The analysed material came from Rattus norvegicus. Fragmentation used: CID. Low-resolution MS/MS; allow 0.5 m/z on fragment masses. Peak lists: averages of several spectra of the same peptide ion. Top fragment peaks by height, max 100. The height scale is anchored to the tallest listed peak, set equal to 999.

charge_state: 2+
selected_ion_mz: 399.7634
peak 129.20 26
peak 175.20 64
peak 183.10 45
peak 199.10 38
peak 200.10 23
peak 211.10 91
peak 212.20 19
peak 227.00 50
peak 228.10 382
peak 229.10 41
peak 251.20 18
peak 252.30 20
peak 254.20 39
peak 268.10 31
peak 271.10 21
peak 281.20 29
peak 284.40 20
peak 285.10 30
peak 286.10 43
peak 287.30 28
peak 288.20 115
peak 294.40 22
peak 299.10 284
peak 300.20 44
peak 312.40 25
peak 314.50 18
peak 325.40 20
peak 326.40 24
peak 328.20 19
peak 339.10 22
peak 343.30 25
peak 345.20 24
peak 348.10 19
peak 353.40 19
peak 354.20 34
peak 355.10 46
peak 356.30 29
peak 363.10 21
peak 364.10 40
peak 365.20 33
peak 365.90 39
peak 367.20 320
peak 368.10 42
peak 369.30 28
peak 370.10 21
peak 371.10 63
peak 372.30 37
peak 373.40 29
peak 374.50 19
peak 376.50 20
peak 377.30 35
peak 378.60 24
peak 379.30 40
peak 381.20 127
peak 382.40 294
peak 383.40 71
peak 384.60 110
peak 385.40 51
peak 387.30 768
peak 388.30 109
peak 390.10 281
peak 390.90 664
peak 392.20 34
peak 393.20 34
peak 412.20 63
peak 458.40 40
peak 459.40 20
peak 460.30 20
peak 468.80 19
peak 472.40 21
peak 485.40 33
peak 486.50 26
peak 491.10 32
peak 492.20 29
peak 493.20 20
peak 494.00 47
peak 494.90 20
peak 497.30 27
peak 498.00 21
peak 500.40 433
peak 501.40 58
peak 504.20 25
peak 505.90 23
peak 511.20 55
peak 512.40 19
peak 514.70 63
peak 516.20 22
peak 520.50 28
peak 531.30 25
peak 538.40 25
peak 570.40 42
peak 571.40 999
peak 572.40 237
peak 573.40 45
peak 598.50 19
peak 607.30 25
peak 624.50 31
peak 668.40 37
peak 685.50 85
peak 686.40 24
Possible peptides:
1) LNAIVIR (prob. 0.99)
Modifications: none; Chemical formula: C36H67N11O9; Calculated mass: 797.5123 Da; Matched intensity: 56%; Order taken from the database: none
Explained peaks: 175.20 is y1 +R; 288.20 is y2 +I; 387.30 is y3 +V; 500.40 is y4 +I; 571.40 is y5 +A; 685.50 is y6 +N; 228.10 is b2 +LN; 299.10 is b3 +A; 412.20 is b4 +I; 624.50 is b6 +VI; 211.10 is b2-17; 281.20 is b3-18; 390.90 is parent-18(2+); 388.30 is y3 iso1; 501.40 is y4 iso1; 572.40 is y5 iso1; 686.40 is y6 iso1